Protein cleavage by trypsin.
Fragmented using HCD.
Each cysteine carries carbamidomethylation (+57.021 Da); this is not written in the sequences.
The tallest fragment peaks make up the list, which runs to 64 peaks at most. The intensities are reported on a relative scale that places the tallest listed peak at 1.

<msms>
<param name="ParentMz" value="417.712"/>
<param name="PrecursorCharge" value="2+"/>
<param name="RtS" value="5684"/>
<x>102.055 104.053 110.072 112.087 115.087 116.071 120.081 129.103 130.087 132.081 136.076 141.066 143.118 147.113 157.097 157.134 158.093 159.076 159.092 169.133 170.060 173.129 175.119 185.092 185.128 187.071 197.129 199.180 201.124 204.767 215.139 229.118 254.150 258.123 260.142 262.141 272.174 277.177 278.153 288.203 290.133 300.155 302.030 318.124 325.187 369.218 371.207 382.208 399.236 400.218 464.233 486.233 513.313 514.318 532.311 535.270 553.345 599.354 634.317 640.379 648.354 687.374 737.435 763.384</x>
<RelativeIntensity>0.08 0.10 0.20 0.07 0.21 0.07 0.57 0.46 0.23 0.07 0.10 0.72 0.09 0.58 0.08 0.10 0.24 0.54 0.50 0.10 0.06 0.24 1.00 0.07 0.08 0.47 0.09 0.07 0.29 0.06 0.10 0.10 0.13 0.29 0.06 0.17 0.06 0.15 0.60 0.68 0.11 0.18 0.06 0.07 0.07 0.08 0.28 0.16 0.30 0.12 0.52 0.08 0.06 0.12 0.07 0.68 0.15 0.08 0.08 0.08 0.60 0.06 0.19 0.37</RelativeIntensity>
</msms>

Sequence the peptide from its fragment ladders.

Precursor (2+) at m/z 417.712: neutral mass 833.409 Da.

y series (read from the C-terminus; start 19.018, water plus a proton):
y1 147.113: +128.095 = K
y2 278.153: +131.040 = M
y3 464.233: +186.080 = W
y4 535.270: +71.037 = A
y5 648.354: +113.084 = L/I
y6 763.384: +115.030 = D
Spacing between the final y ion and MH+: 71.03 = A

b series, N-terminal end first, starting from the mass of a proton (1.007):
b ion 187.071: +186.064 = a gap consistent with W, or A + D, or E + G
b ion 300.155: +113.084 = L/I

Assigned peptide ADLAWMK, theoretical mass 833.411 Da. The mass differences alone cannot distinguish L from I.

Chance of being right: 0.99
Matched peaks: y4 (535.270) | y5 (648.354) | y2 (278.153) | y1 (147.113) | a2 (159.076) | y3 (464.233) | immonium W (159.092) | b2 (187.071) | y1-H2O (129.103) | y6 (763.384) | internal LAW (371.207) | y1-NH3 (130.087) | b3 (300.155) | immonium M (104.053) | internal DLAW (486.233) | y2-H2O (260.142)